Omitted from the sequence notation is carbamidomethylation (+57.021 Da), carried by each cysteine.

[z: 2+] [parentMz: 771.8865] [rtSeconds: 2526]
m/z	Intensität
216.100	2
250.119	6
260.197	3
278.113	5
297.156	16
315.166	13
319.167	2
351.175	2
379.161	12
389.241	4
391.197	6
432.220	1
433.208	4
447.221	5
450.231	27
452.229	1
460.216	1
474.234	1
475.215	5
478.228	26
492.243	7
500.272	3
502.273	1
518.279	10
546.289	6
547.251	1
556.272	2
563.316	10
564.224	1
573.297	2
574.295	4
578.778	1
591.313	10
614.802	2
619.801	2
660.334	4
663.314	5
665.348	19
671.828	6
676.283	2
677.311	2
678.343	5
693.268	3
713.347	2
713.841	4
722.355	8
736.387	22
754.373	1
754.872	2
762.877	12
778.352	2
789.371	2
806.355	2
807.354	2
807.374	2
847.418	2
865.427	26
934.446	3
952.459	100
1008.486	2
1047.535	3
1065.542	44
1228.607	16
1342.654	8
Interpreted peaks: y2 +LK at 260.20 | y3 +E at 389.24 | y4 +E at 518.28 | y5 +F at 665.35 | y6 +A at 736.39 | y7 +E at 865.43 | y8 +S at 952.46 | y9 +L at 1065.54 | y10 +Y at 1228.61 | y10(2+) at 614.80 | y11 +N at 1342.65 | y11(2+) at 671.83 | y12(2+) +T at 722.36 | b3 +VTN at 315.17 | b4 +Y at 478.23 | b5 +L at 591.31 | b6 +S at 678.34 | b7 +E at 807.37 | y4-H2O at 500.27 | y7-H2O at 847.42 | y8-H2O at 934.45 | y9-H2O at 1047.54 | y11-NH3(2+) at 663.31 | y12-H2O(2+) at 713.35 | y12-NH3(2+) at 713.84 | b3-H2O at 297.16 | b4-H2O at 460.22 | b5-H2O at 573.30 | b6-H2O at 660.33 | b7-H2O at 789.37 | a4 at 450.23 | a5 at 563.32 | p-H2O(2+) at 762.88 | internal NY-CO at 250.12 | internal NY at 278.11 | internal TNY at 379.16 | internal NYL at 391.20 | internal TNYL at 492.24
Proposed sequence: VTNYLSEAFEELK
Est. probability: 0.99
Mods: none; Elemental formula: C70H107N15O24; Protein: Protein translocase subunit SecE (secE, A0A1G5K800); Location: 4-16; Neutral mass: 1541.758 Da

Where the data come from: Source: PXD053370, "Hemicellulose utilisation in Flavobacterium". The origin of the sample is Flavobacterium sp. F52. Recorded for this sample: material: whole cells; medium: minimal A medium with glucose. For digestion, trypsin was used. Acquired on Orbitrap Fusion.